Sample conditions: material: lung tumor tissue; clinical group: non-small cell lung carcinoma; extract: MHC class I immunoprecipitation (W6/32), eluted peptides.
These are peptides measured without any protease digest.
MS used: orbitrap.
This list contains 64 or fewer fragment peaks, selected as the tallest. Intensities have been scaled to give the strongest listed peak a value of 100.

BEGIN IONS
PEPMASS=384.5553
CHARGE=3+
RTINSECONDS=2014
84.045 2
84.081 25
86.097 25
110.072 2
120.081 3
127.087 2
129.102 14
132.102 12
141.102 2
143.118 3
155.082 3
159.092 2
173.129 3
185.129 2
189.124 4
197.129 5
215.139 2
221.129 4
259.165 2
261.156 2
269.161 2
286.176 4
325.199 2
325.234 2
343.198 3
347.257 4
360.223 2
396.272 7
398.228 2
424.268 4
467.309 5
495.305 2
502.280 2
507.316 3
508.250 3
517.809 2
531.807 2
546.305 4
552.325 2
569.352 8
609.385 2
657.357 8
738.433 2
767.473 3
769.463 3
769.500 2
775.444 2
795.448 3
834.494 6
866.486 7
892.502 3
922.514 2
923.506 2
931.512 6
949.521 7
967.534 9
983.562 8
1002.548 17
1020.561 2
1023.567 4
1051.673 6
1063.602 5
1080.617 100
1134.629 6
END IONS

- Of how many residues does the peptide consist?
  12 residues long.

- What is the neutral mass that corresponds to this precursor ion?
  Mass (neutral) 1150.644 Da, computed as (m/z − 1.00728) × 3.

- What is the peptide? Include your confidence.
  APRVAGKEGPGL
ID confidence: 99%

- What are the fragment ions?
  84.045 is immonium E-H2O | 84.081 is immonium K-NH3 | 86.097 is immonium L/I | 127.087 is int(GP-CO) | 132.102 is y1 | 141.102 is a2 | 155.082 is int(GP) | 189.124 is y2 | 286.176 is y3 | 325.199 is b3 | 343.198 is y4 | 396.272 is a4 | 424.268 is b4 | 467.309 is a5 | 495.305 is b5 | 531.807 is y11-H2O^2 | 552.325 is b6 | 609.385 is int(PRVAGK) | 657.357 is y7 | 866.486 is b9 | 983.562 is y10 | 1002.548 is b11-H2O | 1020.561 is b11 | 1080.617 is y11

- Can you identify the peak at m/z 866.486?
  It is b9 at m/z 866.486: the first 9 residues (APRVAGKEG), charge 1+.